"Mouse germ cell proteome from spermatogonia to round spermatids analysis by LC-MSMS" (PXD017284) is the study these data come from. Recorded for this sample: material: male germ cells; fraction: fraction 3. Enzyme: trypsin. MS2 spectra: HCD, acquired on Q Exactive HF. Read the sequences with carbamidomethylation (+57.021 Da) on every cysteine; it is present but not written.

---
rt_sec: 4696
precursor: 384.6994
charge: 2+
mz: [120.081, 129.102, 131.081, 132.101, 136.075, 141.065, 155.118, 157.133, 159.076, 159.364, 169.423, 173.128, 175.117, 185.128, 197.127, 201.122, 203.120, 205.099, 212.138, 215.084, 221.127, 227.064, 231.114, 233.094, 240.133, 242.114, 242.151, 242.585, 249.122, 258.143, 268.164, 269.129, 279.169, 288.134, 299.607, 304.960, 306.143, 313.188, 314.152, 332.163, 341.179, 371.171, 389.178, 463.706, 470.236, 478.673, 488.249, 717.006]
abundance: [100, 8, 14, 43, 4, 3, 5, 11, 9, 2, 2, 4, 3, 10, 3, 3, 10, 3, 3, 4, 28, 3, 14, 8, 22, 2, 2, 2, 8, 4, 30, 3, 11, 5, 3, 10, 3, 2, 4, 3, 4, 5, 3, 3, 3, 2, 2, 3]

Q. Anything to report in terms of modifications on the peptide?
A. No, none.

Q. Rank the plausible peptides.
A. GTVMTFL 95%

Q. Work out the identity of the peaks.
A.
  132.101 y1
  279.169 y2
  159.076 b2
  258.143 b3
  389.178 b4
  141.065 b2-H2O
  240.133 b3-H2O
  371.171 b4-H2O
  131.081 a2
  173.128 int. TV-CO
  201.122 int. TV
  203.120 int. VM-CO
  205.099 int. MT-CO
  215.084 int. MT-H2O
  221.127 int. TF-CO
  231.114 int. VM
  233.094 int. MT
  249.122 int. TF
  314.152 int. TVM-H2O
  332.163 int. TVM
  120.081 imm(F)

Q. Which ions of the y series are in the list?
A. y1 and y2.

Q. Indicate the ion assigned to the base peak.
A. m/z 120.081 is assigned as imm(F), that is, the immonium ion of phenylalanine.

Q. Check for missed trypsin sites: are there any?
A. Zero missed sites.